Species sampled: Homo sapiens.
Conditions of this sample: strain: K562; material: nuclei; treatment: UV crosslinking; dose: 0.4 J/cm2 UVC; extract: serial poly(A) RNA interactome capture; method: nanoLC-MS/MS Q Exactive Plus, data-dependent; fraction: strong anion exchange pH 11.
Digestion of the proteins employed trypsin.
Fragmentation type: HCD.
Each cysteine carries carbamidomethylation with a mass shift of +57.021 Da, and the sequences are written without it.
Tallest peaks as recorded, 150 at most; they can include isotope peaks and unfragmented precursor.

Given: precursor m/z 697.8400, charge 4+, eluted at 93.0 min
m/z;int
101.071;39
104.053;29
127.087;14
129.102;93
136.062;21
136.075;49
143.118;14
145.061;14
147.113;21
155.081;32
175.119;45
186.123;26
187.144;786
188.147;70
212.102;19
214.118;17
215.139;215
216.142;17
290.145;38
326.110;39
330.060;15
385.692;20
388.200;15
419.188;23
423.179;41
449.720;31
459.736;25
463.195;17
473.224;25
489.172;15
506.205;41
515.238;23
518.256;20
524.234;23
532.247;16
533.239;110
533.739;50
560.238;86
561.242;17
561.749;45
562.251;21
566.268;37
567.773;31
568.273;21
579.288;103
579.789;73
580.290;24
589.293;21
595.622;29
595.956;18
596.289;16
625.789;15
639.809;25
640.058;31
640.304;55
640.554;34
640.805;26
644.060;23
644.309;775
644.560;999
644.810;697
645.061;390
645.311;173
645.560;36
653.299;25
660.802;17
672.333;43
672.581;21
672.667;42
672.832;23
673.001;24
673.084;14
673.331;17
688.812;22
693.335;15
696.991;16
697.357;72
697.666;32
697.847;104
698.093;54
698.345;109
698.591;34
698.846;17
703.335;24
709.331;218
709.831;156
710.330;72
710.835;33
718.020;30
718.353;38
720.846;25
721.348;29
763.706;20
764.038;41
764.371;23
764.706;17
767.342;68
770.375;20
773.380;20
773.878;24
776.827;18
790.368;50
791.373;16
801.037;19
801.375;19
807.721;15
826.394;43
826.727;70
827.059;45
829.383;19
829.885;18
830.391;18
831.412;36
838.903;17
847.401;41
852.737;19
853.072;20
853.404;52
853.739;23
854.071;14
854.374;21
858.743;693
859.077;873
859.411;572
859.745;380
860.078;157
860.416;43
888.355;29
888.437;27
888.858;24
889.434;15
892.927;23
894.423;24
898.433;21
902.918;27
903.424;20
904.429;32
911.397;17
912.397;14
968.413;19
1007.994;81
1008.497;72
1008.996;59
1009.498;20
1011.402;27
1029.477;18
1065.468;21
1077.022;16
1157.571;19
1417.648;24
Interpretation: TLPGMHHPIQMKPADSEKSNAVEDR, firm, 99%
Modified residues: none
Chemical formula: C117H190N36O39S2
Monoisotopic mass: 2787.3432 Da
Precursor mass error: -4.4 ppm
Backbone bonds with an ion: 19 of 24
From protein: CUGBP Elav-like family member 2 (CELF2, O95319)
Protein's organism: Homo sapiens
Residues the ladder does not order: G4-M5, P8-Q10, A14-D15, S16-E17
Assigned peaks: 175.12 y1 | 290.15 y2 | 419.19 y3 | 518.26 y4 | 589.29 y5 | 703.34 y6 | 790.37 y7 | 459.74 y8^2 | 567.77 y10^2 | 660.80 y12^2 | 1417.65 y13 | 709.33 y13^2 | 473.22 y13^3 | 773.38 y14^2 | 838.90 y15^2 | 1007.99 y18^2 | 672.33 y18^3 | 718.02 y19^3 | 763.71 y20^3 | 826.39 y22^3 | 858.74 y23^3 | 644.31 y23^4 | 672.58 y24^4 | 215.14 b2 | 894.42 y16-NH3^2 | 187.14 a2 | 693.34 precursor-H2O^4 | 697.85 precursor^4 | 127.09 PG-CO internal | 155.08 PG internal | 388.20 QMK internal | 423.18 PGMH internal | 560.24 PGMHH internal | 101.07 immonium Q | 104.05 immonium M | 188.15 a2 iso1 | 216.14 b2 iso1 | 561.24 PGMHH internal iso1 | 568.27 y10^2 iso1 | 644.56 y23^4 iso1 | 644.81 y23^4 iso2 | 645.06 y23^4 iso3 | 672.67 y18^3 iso1 | 672.83 y24^4 iso1 | 673.00 y18^3 iso2 | 673.08 y24^4 iso2 | 673.33 y24^4 iso3 | 698.09 precursor^4 iso1 | 698.35 precursor^4 iso2 | 698.59 precursor^4 iso3 | 709.83 y13^2 iso1 | 710.33 y13^2 iso2 | 710.84 y13^2 iso3 | 718.35 y19^3 iso1 | 764.04 y20^3 iso1 | 764.37 y20^3 iso2 | 764.71 y20^3 iso3 | 773.88 y14^2 iso1 | 791.37 y7 iso1 | 826.73 y22^3 iso1 | 827.06 y22^3 iso2 | 859.08 y23^3 iso1 | 859.41 y23^3 iso2 | 859.75 y23^3 iso3 | 1008.50 y18^2 iso1 | 1009.00 y18^2 iso2 | 1009.50 y18^2 iso3